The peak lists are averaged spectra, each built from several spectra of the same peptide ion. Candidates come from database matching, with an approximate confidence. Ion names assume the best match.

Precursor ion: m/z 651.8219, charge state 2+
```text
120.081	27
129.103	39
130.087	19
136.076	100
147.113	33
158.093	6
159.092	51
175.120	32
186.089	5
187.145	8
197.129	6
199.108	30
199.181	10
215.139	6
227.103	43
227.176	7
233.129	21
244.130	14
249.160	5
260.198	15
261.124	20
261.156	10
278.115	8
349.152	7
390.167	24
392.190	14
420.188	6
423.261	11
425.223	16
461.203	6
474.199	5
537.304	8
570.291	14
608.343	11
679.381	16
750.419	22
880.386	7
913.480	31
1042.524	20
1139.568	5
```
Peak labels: 147.113 y1, 260.198 y2, 423.261 y3, 537.304 y4, 608.343 y5, 679.381 y6, 750.419 y7, 913.480 y8, 1042.524 y9, 1139.568 y10, 570.291 y10²⁺, 261.124 b2, 390.167 b3, 880.386 b8, 129.103 y1-H2O, 130.087 y1-NH3, 233.129 a2, 158.093 int. AN-CO, 186.089 int. AN, 199.108 int. PE-CO, 227.103 int. PE, 278.115 int. NY, 349.152 int. ANY, 420.188 int. AANY, 461.203 int. PEYA, 136.076 imm. Y
Candidates, best first:
1. YPEYAAANYIK (0.99)
PTMs: none | Molecular formula: C62H87N13O18 | Theoretical neutral mass: 1301.6292 Da | Matched intensity: 71% | Cleavages seen: 10 of 10 | Order not shown by the fragments: none

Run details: Species of origin: Escherichia coli. The fragments were produced by HCD.